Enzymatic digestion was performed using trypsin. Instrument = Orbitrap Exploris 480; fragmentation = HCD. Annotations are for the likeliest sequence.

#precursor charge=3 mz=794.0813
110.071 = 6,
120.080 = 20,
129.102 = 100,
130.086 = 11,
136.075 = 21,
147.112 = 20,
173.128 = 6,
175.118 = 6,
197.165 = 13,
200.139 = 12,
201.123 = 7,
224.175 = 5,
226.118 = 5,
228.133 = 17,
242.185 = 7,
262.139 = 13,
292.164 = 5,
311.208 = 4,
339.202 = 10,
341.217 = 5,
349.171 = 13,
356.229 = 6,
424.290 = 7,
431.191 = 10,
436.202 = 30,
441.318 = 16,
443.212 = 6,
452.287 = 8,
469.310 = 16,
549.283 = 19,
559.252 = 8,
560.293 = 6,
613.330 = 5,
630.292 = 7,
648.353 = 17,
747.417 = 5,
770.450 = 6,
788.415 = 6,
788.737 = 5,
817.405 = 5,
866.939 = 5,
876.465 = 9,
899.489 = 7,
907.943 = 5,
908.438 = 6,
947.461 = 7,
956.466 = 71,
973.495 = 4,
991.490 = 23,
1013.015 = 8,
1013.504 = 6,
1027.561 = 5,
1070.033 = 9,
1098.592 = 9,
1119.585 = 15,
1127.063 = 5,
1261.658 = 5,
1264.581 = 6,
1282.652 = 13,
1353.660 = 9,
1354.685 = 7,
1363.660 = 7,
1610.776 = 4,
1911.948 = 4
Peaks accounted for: 120.080 F immonium | 129.102 y1-H2O | 130.086 y1-NH3 | 136.075 Y immonium | 147.112 y1 | 173.128 internal LS-CO | 200.139 internal LN-CO | 201.123 internal LS | 224.175 b2-H2O | 228.133 internal LN | 242.185 b2 | 262.139 y2 | 292.164 internal YK | 339.202 b3-NH3 | 341.217 internal LNL | 349.171 y3 | 356.229 b3 | 431.191 internal PGFE | 436.202 y4 | 441.318 a4 | 443.212 internal DEVV | 452.287 b4-NH3 | 469.310 b4 | 549.283 y5 | 559.252 internal PGFEQ | 560.293 y10^2 | 648.353 y6 | 747.417 y7 | 770.450 b7 | 788.415 prec-NH3^3 | 817.405 b14^2 | 866.939 b15^2 | 876.465 y8 | 899.489 b8 | 907.943 y16^2 | 908.438 y16^2 13C | 947.461 y17-H2O^2 | 956.466 y17^2 | 973.495 y9-H2O | 991.490 y9 | 1013.015 y18^2 | 1027.561 b9 | 1070.033 y19^2 | 1098.592 b10 | 1119.585 y10 | 1261.658 b11 | 1282.652 y11 | 1610.776 y14 | 1911.948 y17
Assignment: KLNLPGFEQAYKDEVVLSSDK
Probability: 0.99
PTMs: none; Theoretical neutral mass: 2379.2322 Da; Precursor error: -4.2 ppm; Share of listed intensity explained: 87%; Observed mass: 2379.222 Da; Stretches of unproven order: K1-L2, G6-F7